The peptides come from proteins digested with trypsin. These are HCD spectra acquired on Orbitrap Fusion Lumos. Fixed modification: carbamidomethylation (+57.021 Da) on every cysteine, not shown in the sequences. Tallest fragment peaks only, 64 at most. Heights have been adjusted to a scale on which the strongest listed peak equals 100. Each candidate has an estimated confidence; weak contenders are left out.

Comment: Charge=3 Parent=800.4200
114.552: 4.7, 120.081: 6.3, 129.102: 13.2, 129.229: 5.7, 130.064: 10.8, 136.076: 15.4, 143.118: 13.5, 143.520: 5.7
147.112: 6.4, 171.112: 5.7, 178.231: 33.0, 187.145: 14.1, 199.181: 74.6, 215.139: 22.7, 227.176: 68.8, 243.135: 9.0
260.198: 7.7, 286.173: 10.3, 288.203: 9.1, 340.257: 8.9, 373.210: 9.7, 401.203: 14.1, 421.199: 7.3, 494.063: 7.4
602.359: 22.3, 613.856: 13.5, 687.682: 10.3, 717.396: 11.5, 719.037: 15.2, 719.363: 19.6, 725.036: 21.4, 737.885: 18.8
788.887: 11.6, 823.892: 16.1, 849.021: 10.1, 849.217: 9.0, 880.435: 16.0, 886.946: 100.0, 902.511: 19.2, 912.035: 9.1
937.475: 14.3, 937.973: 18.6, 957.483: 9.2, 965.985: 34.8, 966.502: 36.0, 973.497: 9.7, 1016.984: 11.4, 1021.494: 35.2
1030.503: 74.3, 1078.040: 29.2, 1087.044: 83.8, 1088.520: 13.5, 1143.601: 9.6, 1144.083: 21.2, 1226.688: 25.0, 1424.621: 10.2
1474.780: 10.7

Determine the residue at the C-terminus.
It is lysine (K).

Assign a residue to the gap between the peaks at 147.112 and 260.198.
The gap equals 113.086 and corresponds to leucine or isoleucine (L/I), which has a residue mass of 113.084.

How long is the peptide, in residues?
Residues: 22.

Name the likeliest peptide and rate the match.
- ILLQ[+0.9840]GTPVAQMTEDAIDGERLK | 0.99

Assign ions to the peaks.
147.112 y1 | 260.198 y2 | 602.359 y5 | 717.396 y6 | 788.887 y14^2 | 886.946 y16^2 | 937.475 y17^2 | 965.985 y18^2 | 1030.503 y19^2 | 1087.044 y20^2 | 725.036 y20^3 | 1143.601 y21^2 | 227.176 b2 | 340.257 b3 | 129.102 y1-18 | 957.483 y18-17^2 | 1021.494 y19-18^2 | 1078.040 y20-18^2 | 199.181 a2 | 143.118 int(VA-28) | 171.112 int(VA) | 215.139 int(LQ[+0.9840]-28) | 243.135 int(LQ[+0.9840]) | 401.203 int(LQ[+0.9840]GT) | 937.973 y17^2+i